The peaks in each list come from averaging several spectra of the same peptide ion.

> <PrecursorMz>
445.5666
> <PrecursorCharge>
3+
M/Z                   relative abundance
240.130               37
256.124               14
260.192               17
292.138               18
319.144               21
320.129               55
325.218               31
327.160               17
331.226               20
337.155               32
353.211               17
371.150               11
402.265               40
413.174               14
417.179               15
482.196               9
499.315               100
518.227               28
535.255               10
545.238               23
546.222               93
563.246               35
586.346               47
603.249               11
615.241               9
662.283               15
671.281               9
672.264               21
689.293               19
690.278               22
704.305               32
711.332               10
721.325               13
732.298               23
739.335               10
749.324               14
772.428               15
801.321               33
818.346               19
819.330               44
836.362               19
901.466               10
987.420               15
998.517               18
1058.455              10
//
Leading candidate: QAHPEWSPAAIK
P(correct): 0.99
Share of listed intensity explained: 74%
Fragment annotation:
m/z 260.19: y2
m/z 331.23: y3
m/z 402.27: y4
m/z 499.32: y5
m/z 586.35: y6
m/z 772.43: y7
m/z 901.47: y8
m/z 998.52: y9
m/z 337.16: b3
m/z 563.25: b5
m/z 749.32: b6
m/z 836.36: b7
m/z 319.14: b3-H2O
m/z 320.13: b3-NH3
m/z 417.18: b4-NH3
m/z 545.24: b5-H2O
m/z 546.22: b5-NH3
m/z 732.30: b6-NH3
m/z 818.35: b7-H2O
m/z 819.33: b7-NH3
m/z 987.42: b9-NH3
m/z 1058.46: b10-NH3
m/z 535.26: a5
m/z 721.33: a6
m/z 240.13: PAA internal
m/z 256.12: SPA internal
m/z 327.16: SPAA internal
m/z 353.21: PAAI internal
m/z 413.17: PEW internal

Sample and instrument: Sample species: Zea mays. The technique used to fragment the peptides was CID.